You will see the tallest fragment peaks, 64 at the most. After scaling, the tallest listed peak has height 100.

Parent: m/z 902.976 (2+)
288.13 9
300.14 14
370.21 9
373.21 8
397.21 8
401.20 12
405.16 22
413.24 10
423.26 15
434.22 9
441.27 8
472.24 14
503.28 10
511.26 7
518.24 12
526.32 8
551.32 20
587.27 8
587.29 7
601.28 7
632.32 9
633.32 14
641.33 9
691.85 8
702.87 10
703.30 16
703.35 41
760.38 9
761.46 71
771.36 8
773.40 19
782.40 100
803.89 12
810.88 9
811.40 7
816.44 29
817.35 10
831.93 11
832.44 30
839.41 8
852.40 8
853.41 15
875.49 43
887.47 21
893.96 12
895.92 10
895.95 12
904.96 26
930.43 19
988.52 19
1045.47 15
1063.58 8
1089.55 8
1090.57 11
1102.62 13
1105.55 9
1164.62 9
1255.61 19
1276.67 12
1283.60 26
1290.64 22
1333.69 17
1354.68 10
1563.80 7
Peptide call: ALTDAGC[Propionamide]NLNPLQYIK
Reliability: confident
Mods: propionamide on C7 | Monoisotopic mass: 1803.9189 Da | Matched intensity: 29% | Backbone bonds with an ion: 10 of 15 | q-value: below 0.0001 | Protein: Sec1 family domain-containing protein 1 (SCFD1, Q8WVM8) | Organism: Homo sapiens | Measured neutral mass: 1803.937 Da | Stretches of unproven order: A1-T3, P11-L12, Y14-K16
Assignments:
a4	373.21
b4	401.20
y3	423.26
b5	472.24
y4	551.32
y12 2+	702.87
b7	703.30
y13 2+	760.38
y6	761.46
b8	817.35
y7	875.49
prec-H2O 2+	893.96
b9	930.43
y9	1102.62
y10	1276.67
y11	1333.69

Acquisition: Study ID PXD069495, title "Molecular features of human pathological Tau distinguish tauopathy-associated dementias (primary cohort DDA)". Derived from Homo sapiens. Sample details: material: cerebral cortex; clinical group: chronic traumatic encephalopathy; extract: sarkosyl-insoluble fraction. The protein sample was treated with trypsin for digestion. The mass spectrometer used for acquisition was timsTOF Pro.